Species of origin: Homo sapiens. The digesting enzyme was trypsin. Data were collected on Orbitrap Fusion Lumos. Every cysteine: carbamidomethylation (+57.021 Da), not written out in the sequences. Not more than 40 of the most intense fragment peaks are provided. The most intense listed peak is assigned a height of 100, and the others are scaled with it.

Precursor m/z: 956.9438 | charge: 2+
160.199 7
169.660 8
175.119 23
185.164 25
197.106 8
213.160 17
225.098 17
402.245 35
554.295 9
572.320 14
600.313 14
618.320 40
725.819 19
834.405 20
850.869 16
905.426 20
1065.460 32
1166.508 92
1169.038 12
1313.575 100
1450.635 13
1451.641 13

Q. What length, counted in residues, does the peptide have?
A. It has 16 residues.

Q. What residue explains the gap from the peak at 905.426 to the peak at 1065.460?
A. The distance between the peaks is 160.034, which fits the residue mass of cysteine (C) with carbamidomethylation, 160.031.

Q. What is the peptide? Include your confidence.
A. {"VIYSHFTCATDTDNIR": "99%"}

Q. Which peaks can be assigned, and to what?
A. 175.119 y1; 185.164 a2; 213.160 b2; 225.098 internal-SH; 402.245 y3; 572.320 a5; 600.313 b5; 618.320 y5; 725.819 y12 2+; 850.869 y14 2+; 905.426 y8; 1065.460 y9; 1166.508 y10; 1313.575 y11; 1450.635 y12; 1451.641 y12 isotope

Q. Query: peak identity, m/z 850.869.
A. The peak at m/z 850.869 is y14 2+: the last 14 residues (YSHFTCATDTDNIR), charge 2+.

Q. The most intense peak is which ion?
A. For m/z 1313.575, the assignment is y11: the last 11 residues (FTCATDTDNIR), charge 1+.